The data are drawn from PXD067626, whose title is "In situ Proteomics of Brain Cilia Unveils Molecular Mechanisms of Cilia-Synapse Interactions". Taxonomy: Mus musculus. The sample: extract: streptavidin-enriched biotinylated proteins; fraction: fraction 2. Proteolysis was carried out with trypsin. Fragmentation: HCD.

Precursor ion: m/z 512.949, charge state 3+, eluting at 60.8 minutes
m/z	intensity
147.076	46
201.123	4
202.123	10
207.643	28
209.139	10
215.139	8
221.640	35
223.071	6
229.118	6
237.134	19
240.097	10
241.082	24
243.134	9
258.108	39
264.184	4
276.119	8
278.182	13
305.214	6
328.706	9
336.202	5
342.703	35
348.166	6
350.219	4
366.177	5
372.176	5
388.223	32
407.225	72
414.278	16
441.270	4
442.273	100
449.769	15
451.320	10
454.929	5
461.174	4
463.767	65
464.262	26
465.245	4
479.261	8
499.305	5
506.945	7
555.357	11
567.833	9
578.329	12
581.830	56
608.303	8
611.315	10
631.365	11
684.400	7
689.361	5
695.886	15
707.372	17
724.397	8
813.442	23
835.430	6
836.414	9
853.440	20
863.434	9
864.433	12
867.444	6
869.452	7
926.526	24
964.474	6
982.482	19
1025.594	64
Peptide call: [TMTpro]-HLEEIVHVEQ
Estimated probability: 0.99
Modified residues: a TMTpro tag on the N-terminus; Theoretical neutral mass: 1535.8268 Da; Explained intensity: 76%; Bond coverage: 9 of 9; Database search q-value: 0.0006; Organism: Mus musculus; Precursor neutral mass: 1535.825 Da; Peptide ends: one end was not made by the enzyme; Residues the ladder does not order: none
Peaks accounted for: 147.08 is y1, 201.12 is int VE-CO, 209.14 is int VH-CO, 215.14 is int LE-CO, 221.64 is b1++, 229.12 is int VE, 237.13 is int VH, 243.13 is int LE, 258.11 is y2-H2O, 276.12 is y2, 278.18 is b2++, 305.21 is tag ion, 336.20 is int VHV, 342.70 is b3++, 348.17 is int HVE-H2O, 350.22 is int IVH, 366.18 is int HVE, 372.18 is int LEE, 407.23 is b4++, 414.28 is a1, 442.27 is b1, 463.77 is b5++, 465.25 is int VHVE, 479.26 is int EIVH, 506.95 is p-H2O+++, 555.36 is b2, 581.83 is b7++, 611.32 is y5, 631.37 is b8++, 684.40 is b3, 695.89 is b9++, 707.37 is y6-NH3, 724.40 is y6, 813.44 is b4, 835.43 is y7-H2O, 836.41 is y7-NH3, 853.44 is y7, 926.53 is b5, 964.47 is y8-H2O, 982.48 is y8, 1025.59 is b6